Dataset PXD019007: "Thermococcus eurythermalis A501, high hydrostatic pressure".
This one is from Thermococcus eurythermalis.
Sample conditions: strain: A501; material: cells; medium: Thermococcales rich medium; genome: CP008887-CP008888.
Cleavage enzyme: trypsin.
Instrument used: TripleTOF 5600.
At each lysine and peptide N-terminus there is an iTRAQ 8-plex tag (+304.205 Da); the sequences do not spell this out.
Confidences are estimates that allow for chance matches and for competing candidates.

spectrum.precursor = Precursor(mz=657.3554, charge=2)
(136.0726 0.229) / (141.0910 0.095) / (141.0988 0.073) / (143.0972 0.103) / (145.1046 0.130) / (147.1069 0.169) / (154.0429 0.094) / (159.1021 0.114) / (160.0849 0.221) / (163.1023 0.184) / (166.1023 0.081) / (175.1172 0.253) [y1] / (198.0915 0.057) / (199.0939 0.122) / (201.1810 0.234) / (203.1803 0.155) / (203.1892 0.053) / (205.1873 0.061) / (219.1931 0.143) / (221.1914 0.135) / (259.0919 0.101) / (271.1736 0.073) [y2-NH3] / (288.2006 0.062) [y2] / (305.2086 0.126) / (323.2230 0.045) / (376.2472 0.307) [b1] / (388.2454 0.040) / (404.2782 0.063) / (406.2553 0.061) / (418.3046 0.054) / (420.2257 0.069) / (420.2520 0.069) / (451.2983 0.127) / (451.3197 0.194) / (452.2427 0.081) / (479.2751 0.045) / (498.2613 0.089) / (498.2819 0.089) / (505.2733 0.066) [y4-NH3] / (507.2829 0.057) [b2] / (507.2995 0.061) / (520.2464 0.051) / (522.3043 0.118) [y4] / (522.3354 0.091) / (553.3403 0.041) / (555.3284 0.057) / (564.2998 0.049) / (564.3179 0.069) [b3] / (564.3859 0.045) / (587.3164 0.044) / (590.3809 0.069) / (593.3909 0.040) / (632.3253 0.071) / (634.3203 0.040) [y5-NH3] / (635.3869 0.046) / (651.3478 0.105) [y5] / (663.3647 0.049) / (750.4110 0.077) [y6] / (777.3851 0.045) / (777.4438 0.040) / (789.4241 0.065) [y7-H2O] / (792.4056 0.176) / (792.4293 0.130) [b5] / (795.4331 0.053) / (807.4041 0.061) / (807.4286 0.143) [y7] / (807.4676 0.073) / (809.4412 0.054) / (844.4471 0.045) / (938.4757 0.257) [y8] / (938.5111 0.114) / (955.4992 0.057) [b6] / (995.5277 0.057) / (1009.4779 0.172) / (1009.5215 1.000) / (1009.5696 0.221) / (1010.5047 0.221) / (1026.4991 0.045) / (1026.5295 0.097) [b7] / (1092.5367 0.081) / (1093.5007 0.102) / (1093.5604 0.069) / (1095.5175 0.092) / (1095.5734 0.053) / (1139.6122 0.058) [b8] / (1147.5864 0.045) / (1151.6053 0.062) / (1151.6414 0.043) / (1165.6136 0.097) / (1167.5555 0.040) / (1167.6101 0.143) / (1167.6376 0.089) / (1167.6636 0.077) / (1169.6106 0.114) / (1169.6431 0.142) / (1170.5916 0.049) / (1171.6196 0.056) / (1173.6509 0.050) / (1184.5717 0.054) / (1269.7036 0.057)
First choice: AMGVEYAIR
P(correct): 90%
Modified residues: only the fixed ones
Molecular formula: C51[13C]7H96N15[15N]O16S
Monoisotopic mass: 1312.7116 Da
Mass error: -11.7 ppm
Backbone bonds with an ion: 8 of 8
Source protein: Alanine aminotransferase (TEU_06515, A0A097QU77)
Location: 8-16
Protein's organism: Thermococcus eurythermalis
Order not fixed by the main ion series: none